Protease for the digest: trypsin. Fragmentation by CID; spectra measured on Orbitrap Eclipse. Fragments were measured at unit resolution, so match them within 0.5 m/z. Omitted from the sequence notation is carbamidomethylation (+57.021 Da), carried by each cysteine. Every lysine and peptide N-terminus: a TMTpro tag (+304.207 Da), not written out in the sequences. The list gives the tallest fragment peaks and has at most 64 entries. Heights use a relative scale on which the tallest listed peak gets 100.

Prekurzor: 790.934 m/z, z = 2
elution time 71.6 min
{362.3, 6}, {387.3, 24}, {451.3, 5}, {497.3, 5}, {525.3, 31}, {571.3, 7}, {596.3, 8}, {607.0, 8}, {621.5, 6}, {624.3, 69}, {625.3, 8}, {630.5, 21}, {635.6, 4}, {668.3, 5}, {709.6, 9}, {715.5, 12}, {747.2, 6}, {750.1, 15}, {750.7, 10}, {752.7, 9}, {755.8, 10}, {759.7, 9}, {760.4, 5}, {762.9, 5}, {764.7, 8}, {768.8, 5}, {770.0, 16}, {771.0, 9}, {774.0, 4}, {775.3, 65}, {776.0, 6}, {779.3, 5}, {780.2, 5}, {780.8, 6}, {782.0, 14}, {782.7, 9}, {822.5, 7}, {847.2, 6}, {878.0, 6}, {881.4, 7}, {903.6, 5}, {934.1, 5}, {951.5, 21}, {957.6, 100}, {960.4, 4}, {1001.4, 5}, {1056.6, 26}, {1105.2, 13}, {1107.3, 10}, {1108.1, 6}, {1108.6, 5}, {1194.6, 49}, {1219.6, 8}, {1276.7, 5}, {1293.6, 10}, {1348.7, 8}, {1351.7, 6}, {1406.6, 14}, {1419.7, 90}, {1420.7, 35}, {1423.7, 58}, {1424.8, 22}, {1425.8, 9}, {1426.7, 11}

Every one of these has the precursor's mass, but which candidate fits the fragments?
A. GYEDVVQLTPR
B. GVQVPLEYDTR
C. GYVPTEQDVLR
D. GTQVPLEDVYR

(C)
Count the b and y ions that match: 5 for A, 3 for B, 14 for C and 3 for D.

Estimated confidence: 0.99
Annotation: [(362.3, "b1"), (387.3, "y3"), (497.3, "a2"), (525.3, "b2"), (596.3, "a3"), (624.3, "b3"), (625.3, "b3 iso1"), (630.5, "y5"), (782.0, "precursor-H2O²⁺"), (822.5, "b5"), (951.5, "b6"), (957.6, "y8"), (1056.6, "y9"), (1194.6, "b8"), (1219.6, "y10"), (1276.7, "b9-NH3"), (1293.6, "b9")]